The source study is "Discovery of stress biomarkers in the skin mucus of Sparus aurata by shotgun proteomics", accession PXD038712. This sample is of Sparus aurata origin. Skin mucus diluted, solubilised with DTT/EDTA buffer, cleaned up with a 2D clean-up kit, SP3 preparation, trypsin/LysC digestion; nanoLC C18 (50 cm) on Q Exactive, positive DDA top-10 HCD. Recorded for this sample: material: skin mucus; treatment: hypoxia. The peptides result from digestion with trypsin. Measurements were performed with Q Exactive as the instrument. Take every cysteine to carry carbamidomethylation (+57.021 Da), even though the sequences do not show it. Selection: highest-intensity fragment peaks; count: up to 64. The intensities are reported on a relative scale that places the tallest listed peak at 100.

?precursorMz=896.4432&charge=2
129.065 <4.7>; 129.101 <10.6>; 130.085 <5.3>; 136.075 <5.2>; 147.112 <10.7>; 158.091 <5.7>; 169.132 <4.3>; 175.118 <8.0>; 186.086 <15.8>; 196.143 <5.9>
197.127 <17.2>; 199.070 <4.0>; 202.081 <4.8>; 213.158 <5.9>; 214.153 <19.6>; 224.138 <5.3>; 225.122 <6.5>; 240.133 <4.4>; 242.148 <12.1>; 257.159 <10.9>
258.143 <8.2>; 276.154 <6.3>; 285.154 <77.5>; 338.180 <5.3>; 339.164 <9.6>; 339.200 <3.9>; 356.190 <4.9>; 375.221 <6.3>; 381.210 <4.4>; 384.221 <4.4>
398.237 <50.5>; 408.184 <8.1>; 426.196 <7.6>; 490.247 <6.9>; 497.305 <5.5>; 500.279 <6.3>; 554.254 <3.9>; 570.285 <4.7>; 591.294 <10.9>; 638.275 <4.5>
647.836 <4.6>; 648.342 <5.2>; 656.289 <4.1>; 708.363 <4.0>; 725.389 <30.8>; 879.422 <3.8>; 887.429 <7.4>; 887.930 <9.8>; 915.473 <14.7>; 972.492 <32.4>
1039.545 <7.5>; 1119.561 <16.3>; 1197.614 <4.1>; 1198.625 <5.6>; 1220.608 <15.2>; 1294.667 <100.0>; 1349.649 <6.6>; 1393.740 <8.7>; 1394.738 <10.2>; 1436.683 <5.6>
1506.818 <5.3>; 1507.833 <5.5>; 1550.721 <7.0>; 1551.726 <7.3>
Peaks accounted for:
  147.112 y1 +K
  276.154 y2 +E
  375.221 y3 +V
  490.247 y4 +D
  591.294 y5 +T
  915.473 y8 +PNL
  972.492 y9 +G
  1119.561 y10 +F
  1220.608 y11 +T
  1349.649 y12 +E
  1436.683 y13 +S
  1550.721 y14 +N
  242.148 b2 +QL
  356.190 b3 +N
  129.101 y1-H2O
  130.085 y1-NH3
  258.143 y2-H2O
  224.138 b2-H2O
  225.122 b2-NH3
  338.180 b3-H2O
  339.164 b3-NH3
  426.196 b4-NH3
  554.254 b5-H2O
  656.289 b6-NH3
  214.153 a2
  887.429 precursor-H2O++
  887.930 precursor-NH3++
  1551.726 y14 isotope
Sequence: QLNSETFGPNLTDVEK [99%]
PTMs: none
Chemical formula: C77H122N20O29
Theoretical neutral mass: 1790.8687 Da
Protein: Envoplakin-like (LOC115575925, A0A671U1Y1)
Residues: 140-155
Taxon: Sparus aurata
Stretches of unproven order: Q1-L2, P9-L11